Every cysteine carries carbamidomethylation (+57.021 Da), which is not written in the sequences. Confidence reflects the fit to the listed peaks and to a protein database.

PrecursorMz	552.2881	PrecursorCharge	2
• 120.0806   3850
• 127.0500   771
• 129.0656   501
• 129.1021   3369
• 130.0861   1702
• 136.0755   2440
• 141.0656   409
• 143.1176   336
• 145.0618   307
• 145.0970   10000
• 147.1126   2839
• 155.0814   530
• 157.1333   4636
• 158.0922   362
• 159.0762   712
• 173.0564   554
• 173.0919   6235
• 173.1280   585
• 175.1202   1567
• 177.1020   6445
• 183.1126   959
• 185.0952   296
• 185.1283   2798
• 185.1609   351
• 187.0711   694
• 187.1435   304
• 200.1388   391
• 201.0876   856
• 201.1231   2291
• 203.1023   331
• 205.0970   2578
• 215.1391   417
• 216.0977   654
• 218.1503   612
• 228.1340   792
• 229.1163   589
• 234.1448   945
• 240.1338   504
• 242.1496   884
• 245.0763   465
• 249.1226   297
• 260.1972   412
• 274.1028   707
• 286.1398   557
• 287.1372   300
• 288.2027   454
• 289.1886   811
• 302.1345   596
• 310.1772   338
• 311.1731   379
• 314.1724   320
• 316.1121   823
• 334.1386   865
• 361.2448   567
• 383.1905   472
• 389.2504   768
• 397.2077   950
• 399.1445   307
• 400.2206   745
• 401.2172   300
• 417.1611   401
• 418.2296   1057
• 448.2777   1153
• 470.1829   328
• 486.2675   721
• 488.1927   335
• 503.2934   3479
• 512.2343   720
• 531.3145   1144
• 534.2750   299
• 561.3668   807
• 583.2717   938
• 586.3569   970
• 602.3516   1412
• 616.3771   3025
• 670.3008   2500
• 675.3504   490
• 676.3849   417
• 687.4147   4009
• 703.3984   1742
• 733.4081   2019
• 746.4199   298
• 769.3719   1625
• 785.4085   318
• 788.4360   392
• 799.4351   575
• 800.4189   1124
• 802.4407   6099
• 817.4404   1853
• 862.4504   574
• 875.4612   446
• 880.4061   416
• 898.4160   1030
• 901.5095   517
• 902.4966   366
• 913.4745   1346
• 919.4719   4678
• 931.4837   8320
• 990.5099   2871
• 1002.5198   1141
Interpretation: TAEDAINTLR
Est. probability: 0.99
Runners-up: none found
Mods: none
Formula: C45H78N14O18
Calculated mass: 1102.5619 Da
Share of listed intensity explained: 38%
Bond coverage: 9 of 9
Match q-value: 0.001
Measured neutral mass: 1102.562 Da
Stretches of unproven order: none
Ions assigned: y_1 175.1202, y_2 288.2027, y_3 389.2504, y_4 503.2934, y_5 616.3771, y_6 687.4147, y_7 802.4407, y_8 931.4837, y_9 1002.5198, b_2 173.0919, b_3 302.1345, b_4 417.1611, y_1-NH3 158.0922, y_4-NH3 486.2675, y_7-NH3 785.4085, y_8-H2O 913.4745, b_2-H2O 155.0814, b_5-H2O 470.1829, b_6-H2O 583.2717, a_2 145.0970, int AED 316.1121, int AINT 400.2206

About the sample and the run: Protein cleavage by trypsin. Mass spectrometer: Q Exactive HF. Fragmentation method: HCD.